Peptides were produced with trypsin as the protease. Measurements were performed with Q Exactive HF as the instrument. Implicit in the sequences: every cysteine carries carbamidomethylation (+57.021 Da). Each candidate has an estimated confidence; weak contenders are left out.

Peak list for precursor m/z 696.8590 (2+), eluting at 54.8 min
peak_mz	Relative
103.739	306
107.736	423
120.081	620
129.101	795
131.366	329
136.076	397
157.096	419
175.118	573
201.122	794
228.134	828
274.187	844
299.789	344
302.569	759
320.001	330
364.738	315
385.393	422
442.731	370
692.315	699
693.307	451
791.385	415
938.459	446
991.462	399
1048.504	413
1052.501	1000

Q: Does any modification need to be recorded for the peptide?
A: No.

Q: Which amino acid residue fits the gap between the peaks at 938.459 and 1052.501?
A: The gap comes to 114.042. The residue that fits is asparagine (N), residue mass 114.043.

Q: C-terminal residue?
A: Arginine, symbol R.

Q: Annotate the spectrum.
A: y1 = 175.118, y2 = 274.187, y6 = 692.315, y7 = 791.385, y8 = 938.459, y9 = 1052.501, b2 = 157.096, b3 = 228.134, a2 = 129.101, int(VT) = 201.122, imm F = 120.081

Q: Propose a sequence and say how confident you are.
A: GVAINFVTSDDVR
ID confidence: very high, 99%

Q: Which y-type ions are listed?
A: y1, y2, y6, y7, y8 and y9.

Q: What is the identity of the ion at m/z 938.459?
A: m/z 938.459: y8, the last 8 residues (FVTSDDVR), charge 1+.

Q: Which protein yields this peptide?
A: ATP-dependent RNA helicase FAL1 (ASPBRDRAFT_71910, A0A1L9UW26), residues 362 to 374.

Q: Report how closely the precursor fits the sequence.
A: The m/z calculates to 696.8595, so the error is -0.8 ppm.